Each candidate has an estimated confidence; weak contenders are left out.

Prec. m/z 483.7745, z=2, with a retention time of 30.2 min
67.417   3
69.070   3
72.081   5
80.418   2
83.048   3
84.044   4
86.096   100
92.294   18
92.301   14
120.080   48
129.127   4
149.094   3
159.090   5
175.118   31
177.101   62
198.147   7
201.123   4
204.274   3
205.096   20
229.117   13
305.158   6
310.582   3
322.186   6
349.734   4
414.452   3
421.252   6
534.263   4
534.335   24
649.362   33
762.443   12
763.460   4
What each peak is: 175.118 y1, 322.186 y2, 421.252 y3, 534.335 y4, 649.362 y5, 762.443 y6, 205.096 b2, 305.158 y2-NH3, 177.101 a2, 201.123 int. ID-CO, 229.117 int. ID, 72.081 V immonium, 86.096 L/I immonium, 120.080 F immonium
Assignment: GFIDLVFR
ID confidence: confident
Modifications: none
Precursor mass error: +1.0 ppm
Matched intensity: 81%
Backbone bonds with an ion: 6 of 7
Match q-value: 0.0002
Neutral mass: 965.534 Da
Residues whose order the peaks leave open: G1-F2

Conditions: Three runs acquired in data-dependent mode are present. Peptides were generated by digestion with trypsin. Fragmentation mode: HCD.